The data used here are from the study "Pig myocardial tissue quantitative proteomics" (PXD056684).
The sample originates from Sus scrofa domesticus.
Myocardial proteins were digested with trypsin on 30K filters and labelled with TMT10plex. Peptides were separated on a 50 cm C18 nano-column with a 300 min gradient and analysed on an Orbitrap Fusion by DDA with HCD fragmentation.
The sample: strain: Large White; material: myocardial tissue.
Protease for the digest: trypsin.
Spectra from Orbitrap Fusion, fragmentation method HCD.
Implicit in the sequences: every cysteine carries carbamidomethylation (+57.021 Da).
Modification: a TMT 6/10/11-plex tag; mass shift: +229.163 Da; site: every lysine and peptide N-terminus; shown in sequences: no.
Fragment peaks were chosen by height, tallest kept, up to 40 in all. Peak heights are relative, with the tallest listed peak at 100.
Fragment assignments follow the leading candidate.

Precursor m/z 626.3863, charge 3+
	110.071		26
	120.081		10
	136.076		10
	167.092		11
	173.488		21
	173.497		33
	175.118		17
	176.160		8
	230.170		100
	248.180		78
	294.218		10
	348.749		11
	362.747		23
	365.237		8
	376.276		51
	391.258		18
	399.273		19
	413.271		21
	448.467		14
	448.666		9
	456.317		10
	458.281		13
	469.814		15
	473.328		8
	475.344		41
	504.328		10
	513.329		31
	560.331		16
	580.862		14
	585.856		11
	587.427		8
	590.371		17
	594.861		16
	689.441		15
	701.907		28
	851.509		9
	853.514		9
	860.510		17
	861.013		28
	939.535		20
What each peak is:
376.276 → y1
475.344 → y2
590.371 → y3
689.441 → y4
939.535 → y6
587.427 → b1
294.218 → b1²⁺
362.747 → b2²⁺
413.271 → b3²⁺
469.814 → b4²⁺
513.329 → b5²⁺
594.861 → b6²⁺
701.907 → b8²⁺
504.328 → b5-H2O²⁺
585.856 → b6-H2O²⁺
110.071 → imm. H
136.076 → imm. Y
230.170 → tag ion
Peptide: KHTLSYVDVK
Match probability: 99%
Mods: only the fixed ones | Elemental formula: C78[13C]12H148N17[15N]3O22 | Error: -1.1 ppm | Matched intensity: 54% | Cleavages seen: 9 of 9 | Order not fixed by the main ion series: none